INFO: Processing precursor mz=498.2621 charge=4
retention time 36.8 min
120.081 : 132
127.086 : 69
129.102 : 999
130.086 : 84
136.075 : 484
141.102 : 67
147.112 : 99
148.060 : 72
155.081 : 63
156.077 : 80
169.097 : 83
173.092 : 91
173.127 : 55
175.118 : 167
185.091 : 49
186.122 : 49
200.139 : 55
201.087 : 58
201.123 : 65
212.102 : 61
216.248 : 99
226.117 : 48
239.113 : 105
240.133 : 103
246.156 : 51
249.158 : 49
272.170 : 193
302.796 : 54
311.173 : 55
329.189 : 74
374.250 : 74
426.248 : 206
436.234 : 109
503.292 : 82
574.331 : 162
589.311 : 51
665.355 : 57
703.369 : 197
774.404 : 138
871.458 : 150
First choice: AKAEKEAYIDPAEAEKAR [99%]
Modified residues: none
Calculated monoisotopic mass: 1989.0167 Da
Precursor error: +1.3 ppm
Matched intensity: 35%
Measured neutral mass: 1989.019 Da
Order taken from the database: A1-K2, A3-D10
Fragment ions:
175.12 → y1+
246.16 → y2+
374.25 → y3+
503.29 → y4+
574.33 → y5+
703.37 → y6+
774.40 → y7+
871.46 → y8+
436.23 → y8++
200.14 → b2+
127.09 → b3-H2O++
136.08 → immonium Y

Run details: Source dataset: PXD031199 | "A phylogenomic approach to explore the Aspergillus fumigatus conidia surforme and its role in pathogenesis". Sample conditions: material: conidial surface peptides (trypsin shaving); medium: potato dextrose agar. Proteins were cut into peptides with trypsin. Acquisition instrument: Q Exactive HF.